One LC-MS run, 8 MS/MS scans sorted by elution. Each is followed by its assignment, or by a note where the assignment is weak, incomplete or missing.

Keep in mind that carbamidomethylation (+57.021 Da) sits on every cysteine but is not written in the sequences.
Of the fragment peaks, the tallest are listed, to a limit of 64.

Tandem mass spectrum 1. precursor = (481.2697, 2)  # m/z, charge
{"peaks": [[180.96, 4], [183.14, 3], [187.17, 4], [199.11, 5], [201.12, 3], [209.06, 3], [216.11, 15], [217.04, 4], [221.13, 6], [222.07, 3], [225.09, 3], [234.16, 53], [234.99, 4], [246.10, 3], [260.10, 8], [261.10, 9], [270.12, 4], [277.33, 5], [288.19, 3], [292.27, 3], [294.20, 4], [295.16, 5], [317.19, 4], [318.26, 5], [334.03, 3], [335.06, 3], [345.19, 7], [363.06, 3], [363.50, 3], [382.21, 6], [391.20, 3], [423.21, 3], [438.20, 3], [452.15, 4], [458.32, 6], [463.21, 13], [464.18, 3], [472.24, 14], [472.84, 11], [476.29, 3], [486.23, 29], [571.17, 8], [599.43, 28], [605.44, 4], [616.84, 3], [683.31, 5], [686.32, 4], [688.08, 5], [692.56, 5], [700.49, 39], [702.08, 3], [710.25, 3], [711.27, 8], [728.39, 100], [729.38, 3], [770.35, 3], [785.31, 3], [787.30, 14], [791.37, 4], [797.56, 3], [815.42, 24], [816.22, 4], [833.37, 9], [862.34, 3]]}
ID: RLSELESK, 95%
Peak assignments:
y2-H2O 216.11
y2 234.16
b2 270.12
y3-H2O 345.19
parent-H2O^2 472.24
y4 476.29
b4 486.23
b5 599.43
b6 728.39
b6 13C 729.38
b7 815.42

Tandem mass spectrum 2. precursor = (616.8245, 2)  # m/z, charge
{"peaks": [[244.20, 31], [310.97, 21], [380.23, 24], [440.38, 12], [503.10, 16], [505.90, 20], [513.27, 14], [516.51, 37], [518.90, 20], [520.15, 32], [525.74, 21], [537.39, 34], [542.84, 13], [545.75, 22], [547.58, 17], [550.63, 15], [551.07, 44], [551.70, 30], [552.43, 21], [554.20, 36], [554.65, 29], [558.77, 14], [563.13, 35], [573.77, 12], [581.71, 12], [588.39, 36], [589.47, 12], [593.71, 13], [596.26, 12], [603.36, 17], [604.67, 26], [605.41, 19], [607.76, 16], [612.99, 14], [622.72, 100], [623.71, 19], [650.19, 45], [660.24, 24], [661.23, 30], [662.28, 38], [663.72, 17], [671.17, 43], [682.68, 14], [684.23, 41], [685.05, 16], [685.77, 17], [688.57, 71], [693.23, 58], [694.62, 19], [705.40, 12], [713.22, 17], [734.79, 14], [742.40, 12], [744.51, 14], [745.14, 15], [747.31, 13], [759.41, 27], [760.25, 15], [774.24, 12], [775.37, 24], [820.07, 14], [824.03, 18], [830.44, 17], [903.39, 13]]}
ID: unidentified

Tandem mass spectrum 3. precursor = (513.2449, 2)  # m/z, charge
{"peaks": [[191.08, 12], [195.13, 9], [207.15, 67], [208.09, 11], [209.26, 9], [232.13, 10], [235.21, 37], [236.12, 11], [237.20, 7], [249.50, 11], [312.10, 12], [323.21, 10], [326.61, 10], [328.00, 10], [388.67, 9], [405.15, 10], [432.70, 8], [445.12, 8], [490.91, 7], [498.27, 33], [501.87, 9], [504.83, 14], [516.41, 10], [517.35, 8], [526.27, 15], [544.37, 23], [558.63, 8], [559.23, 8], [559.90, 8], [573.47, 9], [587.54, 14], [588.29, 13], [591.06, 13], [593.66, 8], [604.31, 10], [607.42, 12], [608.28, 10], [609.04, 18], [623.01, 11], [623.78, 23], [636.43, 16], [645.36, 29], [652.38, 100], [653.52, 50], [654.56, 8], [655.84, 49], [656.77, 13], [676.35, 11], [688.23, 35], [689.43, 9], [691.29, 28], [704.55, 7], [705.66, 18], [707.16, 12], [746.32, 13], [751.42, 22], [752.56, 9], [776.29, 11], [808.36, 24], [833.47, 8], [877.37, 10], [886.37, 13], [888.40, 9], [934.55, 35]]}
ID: unassigned

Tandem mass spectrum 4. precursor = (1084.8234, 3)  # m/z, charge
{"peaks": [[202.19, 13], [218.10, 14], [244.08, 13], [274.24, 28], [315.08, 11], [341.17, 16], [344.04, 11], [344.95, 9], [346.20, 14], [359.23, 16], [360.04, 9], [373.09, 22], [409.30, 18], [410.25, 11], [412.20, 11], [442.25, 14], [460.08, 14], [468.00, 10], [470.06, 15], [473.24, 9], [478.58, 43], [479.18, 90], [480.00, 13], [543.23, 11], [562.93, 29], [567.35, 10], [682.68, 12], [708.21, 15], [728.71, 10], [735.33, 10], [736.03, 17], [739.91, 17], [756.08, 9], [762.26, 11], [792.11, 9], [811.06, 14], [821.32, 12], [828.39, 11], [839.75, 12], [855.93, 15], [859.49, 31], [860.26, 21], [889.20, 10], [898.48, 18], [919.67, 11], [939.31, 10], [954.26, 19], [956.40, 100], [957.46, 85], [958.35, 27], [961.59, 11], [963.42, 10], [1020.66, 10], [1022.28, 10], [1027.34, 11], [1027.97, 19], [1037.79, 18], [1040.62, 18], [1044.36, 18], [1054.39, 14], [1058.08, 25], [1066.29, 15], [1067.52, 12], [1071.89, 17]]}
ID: unidentified

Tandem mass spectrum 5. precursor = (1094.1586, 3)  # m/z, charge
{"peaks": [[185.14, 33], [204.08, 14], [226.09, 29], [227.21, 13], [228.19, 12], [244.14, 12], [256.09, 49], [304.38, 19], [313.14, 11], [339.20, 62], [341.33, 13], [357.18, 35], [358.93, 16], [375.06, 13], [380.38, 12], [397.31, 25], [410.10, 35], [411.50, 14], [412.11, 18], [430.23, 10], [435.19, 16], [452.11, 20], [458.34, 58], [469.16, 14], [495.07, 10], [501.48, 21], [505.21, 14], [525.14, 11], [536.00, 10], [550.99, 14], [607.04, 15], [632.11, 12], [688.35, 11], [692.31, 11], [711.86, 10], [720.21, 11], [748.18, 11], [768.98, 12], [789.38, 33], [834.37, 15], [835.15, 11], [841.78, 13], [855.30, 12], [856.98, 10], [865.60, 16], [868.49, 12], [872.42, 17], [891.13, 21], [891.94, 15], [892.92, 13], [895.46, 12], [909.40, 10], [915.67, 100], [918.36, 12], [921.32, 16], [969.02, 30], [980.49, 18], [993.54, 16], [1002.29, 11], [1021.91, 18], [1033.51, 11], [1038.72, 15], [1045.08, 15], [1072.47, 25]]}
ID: (ac)-AAATADPGAGNPQAGDSSGGDSGGGLPSPGEQELSR, 90%
Peak assignments:
b2 185.14
b3 256.09
b4-H2O 339.20
b4 357.18
y3 375.06
y7^2 or b5-H2O 410.10
y8^2 458.34
y11^2 607.04
y8 915.67
b23-H2O^2 969.02

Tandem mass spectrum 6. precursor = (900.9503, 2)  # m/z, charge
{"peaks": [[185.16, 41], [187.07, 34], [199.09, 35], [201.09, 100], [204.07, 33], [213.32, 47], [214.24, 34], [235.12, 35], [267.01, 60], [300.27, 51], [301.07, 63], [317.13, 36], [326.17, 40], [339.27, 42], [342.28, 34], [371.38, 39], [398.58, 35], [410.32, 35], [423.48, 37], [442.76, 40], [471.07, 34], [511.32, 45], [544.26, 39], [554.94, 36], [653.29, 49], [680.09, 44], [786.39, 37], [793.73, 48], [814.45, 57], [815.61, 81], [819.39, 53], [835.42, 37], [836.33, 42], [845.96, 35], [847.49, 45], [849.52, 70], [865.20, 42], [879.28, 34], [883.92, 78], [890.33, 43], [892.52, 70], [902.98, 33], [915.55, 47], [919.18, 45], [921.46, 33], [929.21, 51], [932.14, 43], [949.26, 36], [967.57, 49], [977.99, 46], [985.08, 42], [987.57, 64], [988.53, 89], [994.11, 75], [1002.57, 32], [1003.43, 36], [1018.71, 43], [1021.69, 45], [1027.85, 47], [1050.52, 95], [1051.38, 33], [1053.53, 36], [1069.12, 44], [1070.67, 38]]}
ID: unknown

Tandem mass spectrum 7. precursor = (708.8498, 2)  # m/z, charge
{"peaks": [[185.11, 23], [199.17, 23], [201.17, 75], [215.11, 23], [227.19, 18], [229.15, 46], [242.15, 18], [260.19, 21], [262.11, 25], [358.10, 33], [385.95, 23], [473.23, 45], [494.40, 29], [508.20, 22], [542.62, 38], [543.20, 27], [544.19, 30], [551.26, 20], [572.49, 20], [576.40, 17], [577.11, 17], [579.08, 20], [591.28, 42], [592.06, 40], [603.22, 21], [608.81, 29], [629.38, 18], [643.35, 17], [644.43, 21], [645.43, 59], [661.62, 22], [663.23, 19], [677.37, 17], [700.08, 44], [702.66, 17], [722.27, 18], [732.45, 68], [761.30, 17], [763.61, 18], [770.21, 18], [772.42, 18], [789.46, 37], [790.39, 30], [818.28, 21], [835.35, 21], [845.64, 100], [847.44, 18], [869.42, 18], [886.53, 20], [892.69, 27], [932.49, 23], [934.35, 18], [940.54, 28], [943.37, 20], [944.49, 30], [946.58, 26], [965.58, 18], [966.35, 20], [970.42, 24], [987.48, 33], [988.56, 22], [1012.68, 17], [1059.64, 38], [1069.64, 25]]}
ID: no reliable match

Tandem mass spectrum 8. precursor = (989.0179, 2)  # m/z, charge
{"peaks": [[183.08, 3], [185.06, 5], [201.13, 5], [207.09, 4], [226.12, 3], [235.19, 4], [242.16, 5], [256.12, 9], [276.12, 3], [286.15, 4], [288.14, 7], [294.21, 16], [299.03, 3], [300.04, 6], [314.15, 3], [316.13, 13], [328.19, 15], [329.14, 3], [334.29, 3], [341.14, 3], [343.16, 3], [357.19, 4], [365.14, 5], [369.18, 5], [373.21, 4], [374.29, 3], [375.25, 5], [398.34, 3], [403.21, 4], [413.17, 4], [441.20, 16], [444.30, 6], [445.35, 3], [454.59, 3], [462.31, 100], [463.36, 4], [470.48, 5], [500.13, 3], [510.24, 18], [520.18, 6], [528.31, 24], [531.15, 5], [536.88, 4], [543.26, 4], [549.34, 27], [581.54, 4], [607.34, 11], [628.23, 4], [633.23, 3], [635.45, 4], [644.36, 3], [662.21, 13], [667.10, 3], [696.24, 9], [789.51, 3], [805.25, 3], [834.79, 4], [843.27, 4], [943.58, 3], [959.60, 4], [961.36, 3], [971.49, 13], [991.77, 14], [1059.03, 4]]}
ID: no peptide assigned

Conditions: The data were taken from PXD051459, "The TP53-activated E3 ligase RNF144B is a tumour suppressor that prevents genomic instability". Sample source (organism): Mus musculus. The sample: material: oncogene-expressing (E1A, HRas G12V) mouse embryonic fibroblasts; genotype: control shRNA (Renilla); medium: DMEM with 10% FBS. Proteins were proteolysed with trypsin. Peptides were fragmented with HCD and the spectra were recorded on Orbitrap Eclipse. Low-resolution MS/MS; allow 0.5 m/z on fragment masses.